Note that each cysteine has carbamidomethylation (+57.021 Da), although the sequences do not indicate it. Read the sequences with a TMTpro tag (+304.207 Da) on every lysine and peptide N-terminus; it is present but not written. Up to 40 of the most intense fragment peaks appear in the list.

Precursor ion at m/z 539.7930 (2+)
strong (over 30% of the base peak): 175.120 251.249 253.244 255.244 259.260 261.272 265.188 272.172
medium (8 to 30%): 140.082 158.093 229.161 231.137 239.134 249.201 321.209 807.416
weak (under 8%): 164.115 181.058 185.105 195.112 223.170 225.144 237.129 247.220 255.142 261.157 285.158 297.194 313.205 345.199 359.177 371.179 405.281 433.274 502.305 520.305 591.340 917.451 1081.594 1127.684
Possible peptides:
- QSATDPR - firm, 98%
Modifications: only the fixed ones; Formula: C38[13C]7H76N12[15N]2O16; Error: -2.3 ppm; Bond coverage: 5 of 6; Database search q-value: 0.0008; Precursor neutral mass: 1077.571 Da; Order taken from the database: T4-D5
Ions assigned: 158.093 -> y1-17, 175.120 -> y1, 255.142 -> y2-17, 272.172 -> y2, 405.281 -> a1, 433.274 -> b1, 520.305 -> b2, 591.340 -> b3, 807.416 -> b5

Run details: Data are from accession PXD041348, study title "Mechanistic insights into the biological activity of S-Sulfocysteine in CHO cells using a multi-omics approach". Species sampled: Cricetulus griseus. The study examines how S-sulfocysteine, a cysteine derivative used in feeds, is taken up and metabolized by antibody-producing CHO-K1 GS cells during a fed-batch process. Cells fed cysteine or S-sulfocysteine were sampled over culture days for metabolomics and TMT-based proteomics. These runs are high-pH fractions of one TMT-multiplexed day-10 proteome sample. Sample details: run type: fraction series; strain: CHO-K1 GS; material: cells; extract: tryptic peptides, high pH reversed-phase fraction; fraction: fraction 1. The proteins underwent trypsin digestion. The instrument in this experiment was timsTOF Pro.